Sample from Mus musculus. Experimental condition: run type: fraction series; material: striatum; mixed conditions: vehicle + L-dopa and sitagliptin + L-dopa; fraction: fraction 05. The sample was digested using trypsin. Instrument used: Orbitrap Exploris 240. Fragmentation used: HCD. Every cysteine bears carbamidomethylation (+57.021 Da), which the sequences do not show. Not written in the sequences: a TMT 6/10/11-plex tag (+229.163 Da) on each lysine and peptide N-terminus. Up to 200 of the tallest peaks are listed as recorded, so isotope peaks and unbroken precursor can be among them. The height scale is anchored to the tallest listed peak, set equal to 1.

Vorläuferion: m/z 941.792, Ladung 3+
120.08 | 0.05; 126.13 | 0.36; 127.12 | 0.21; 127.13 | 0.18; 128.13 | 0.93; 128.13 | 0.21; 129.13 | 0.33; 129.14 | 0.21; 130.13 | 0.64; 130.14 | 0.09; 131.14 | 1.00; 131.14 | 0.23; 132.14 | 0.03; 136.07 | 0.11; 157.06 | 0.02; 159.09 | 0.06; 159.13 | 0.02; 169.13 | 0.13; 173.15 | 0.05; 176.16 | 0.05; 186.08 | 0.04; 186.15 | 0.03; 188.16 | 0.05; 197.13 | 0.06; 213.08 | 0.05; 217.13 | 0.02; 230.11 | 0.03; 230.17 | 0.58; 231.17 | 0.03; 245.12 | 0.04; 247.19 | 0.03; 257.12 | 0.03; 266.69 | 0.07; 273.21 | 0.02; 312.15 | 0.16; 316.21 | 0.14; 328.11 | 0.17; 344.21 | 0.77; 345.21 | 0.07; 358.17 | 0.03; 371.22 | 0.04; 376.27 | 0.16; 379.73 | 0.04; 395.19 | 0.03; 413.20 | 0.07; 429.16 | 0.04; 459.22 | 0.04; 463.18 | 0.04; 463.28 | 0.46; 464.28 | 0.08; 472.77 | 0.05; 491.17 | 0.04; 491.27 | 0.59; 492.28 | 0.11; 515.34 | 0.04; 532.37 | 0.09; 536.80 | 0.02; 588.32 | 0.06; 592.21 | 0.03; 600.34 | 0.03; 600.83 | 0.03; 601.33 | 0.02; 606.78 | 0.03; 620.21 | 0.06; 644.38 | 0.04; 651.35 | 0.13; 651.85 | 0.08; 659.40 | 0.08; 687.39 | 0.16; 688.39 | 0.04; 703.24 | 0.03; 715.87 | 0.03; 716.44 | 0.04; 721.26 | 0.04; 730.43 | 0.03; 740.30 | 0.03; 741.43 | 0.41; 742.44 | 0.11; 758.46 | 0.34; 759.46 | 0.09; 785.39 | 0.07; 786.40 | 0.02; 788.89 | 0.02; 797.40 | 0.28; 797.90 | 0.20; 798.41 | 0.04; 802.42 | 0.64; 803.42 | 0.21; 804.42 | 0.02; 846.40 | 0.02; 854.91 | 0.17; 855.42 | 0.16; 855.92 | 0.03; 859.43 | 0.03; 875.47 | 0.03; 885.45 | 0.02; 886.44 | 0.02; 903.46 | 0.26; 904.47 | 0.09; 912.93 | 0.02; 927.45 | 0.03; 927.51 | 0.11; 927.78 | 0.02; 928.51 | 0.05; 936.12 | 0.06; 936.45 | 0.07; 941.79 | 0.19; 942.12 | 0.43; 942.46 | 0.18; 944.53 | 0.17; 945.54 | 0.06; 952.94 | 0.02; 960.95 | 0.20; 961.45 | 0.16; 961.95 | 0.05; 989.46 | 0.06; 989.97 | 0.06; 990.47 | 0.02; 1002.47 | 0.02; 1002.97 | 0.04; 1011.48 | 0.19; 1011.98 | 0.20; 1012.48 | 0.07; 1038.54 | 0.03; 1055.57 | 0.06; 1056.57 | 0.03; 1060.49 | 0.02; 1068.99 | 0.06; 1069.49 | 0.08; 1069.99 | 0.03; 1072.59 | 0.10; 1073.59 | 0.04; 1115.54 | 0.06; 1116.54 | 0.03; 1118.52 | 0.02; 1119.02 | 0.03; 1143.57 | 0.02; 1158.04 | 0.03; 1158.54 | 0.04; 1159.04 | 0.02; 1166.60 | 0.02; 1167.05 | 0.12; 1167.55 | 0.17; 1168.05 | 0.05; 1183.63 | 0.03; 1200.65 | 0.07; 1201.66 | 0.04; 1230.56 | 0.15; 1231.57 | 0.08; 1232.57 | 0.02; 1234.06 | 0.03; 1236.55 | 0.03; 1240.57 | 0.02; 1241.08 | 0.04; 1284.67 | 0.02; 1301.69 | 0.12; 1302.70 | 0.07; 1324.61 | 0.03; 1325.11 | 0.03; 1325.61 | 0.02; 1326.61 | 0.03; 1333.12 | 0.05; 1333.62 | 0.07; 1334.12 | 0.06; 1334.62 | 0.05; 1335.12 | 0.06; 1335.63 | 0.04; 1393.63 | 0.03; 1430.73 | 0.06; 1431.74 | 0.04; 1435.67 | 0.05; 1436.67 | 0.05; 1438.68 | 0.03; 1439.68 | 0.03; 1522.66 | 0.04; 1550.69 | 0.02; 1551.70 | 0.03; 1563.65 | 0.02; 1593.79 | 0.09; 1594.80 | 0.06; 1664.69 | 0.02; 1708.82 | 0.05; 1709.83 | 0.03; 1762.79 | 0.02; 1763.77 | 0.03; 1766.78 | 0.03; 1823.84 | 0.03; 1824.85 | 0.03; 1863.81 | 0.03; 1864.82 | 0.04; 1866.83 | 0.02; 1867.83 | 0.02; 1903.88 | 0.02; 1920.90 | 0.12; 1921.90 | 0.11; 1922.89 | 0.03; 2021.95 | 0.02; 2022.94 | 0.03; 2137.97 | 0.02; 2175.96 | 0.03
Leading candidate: NFPVDTPDDYETQQWPERK
ID confidence: 99%
Alternatives: nothing close
Chemical formula: C121[13C]8H189N29[15N]2O40; Monoisotopic mass: 2822.3917 Da; Explained intensity: 90%; Bond coverage: 17 of 18; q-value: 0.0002; Protein match: Secretogranin-2 (Scg2, Q03517); Location: 144-162; Taxon: Mus musculus; Neutral mass: 2822.354 Da
Explained peaks:
- 376.27: y1
- 532.37: y2
- 266.69: y2^2+
- 758.46: y4
- 379.73: y4^2+
- 944.53: y5
- 472.77: y5^2+
- 1072.59: y6
- 536.80: y6^2+
- 1200.65: y7
- 600.83: y7^2+
- 1301.69: y8
- 651.35: y8^2+
- 1430.73: y9
- 715.87: y9^2+
- 1593.79: y10
- 797.40: y10^2+
- 1708.82: y11
- 854.91: y11^2+
- 1823.84: y12
- 1920.90: y13
- 960.95: y13^2+
- 2021.95: y14
- 1011.48: y14^2+
- 1068.99: y15^2+
- 1118.52: y16^2+
- 1167.05: y17^2+
- 1240.57: y18^2+
- 344.21: b1
- 491.27: b2
- 588.32: b3
- 687.39: b4
- 802.42: b5
- 903.46: b6
- 1115.54: b8
- 1230.56: b9
- 1393.63: b10
- 1522.66: b11
- 515.34: y2-NH3
- 644.38: y3-NH3
- 741.43: y4-NH3
- 371.22: y4-NH3^2+
- 927.51: y5-NH3
- 1055.57: y6-NH3
- 1183.63: y7-NH3
- 1284.67: y8-NH3
- 788.89: y10-NH3^2+
- 846.40: y11-NH3^2+
- 1903.88: y13-NH3
- 1002.47: y14-H2O^2+
- 1002.97: y14-NH3^2+
- 1158.04: y17-H2O^2+
- 785.39: b5-NH3
- 885.45: b6-H2O
- 886.44: b6-NH3
- 316.21: a1
- 463.28: a2
- 659.40: a4
- 875.47: a6
- 936.12: parent-NH3^3+
- 941.79: parent^3+
- 169.13: internal PV-CO
- 197.13: internal PV
- 213.08: internal PD
- 217.13: internal FP-CO
- 230.11: internal TQ
- 245.12: internal FP
- 257.12: internal QQ
- 312.15: internal PVD
- 328.11: internal PDD
- 358.17: internal TQQ
- 413.20: internal PVDT
- 429.16: internal DTPD
- 459.22: internal FPVD
- 491.17: internal PDDY
- 620.21: internal PDDYE
- 721.26: internal PDDYET
- 120.08: F immonium
- 136.07: Y immonium
- 159.09: W immonium
- 230.17: intact tag
- 126.13: reporter
- 127.12: reporter
- 127.13: reporter
- 128.13: reporter
- 128.13: reporter
- 129.13: reporter
- 129.14: reporter
- 130.13: reporter
- 130.14: reporter
- 131.14: reporter
- 131.14: reporter
- 132.14: reporter 13C
- 231.17: intact tag 13C
- 345.21: b1 13C
- 464.28: a2 13C
- 492.28: b2 13C
- 601.33: y7^2+ 13C
- 651.85: y8^2+ 13C
- 688.39: b4 13C
- 742.44: y4-NH3 13C
- 759.46: y4 13C
- 786.40: b5-NH3 13C
- 797.90: y10^2+ 13C
- 798.41: y10^2+ 13C2
- 803.42: b5 13C
- 804.42: b5 13C2
- 855.42: y11^2+ 13C
- 855.92: y11^2+ 13C2
- 904.47: b6 13C
- 928.51: y5-NH3 13C
- 936.45: parent-NH3^3+ 13C
- 942.12: parent^3+ 13C
- 942.46: parent^3+ 13C2
- 945.54: y5 13C
- 961.45: y13^2+ 13C
- 961.95: y13^2+ 13C2
- 1011.98: y14^2+ 13C
- 1012.48: y14^2+ 13C2
- 1056.57: y6-NH3 13C
- 1069.49: y15^2+ 13C
- 1069.99: y15^2+ 13C2
- 1073.59: y6 13C
- 1116.54: b8 13C
- 1119.02: y16^2+ 13C
- 1158.54: y17-H2O^2+ 13C
- 1159.04: y17-H2O^2+ 13C2
- 1167.55: y17^2+ 13C
- 1168.05: y17^2+ 13C2
- 1201.66: y7 13C
- 1231.57: b9 13C
- 1232.57: b9 13C2
- 1241.08: y18^2+ 13C
- 1302.70: y8 13C
- 1431.74: y9 13C
- 1594.80: y10 13C
- 1709.83: y11 13C
- 1824.85: y12 13C
- 1921.90: y13 13C
- 1922.89: y13 13C2
- 2022.94: y14 13C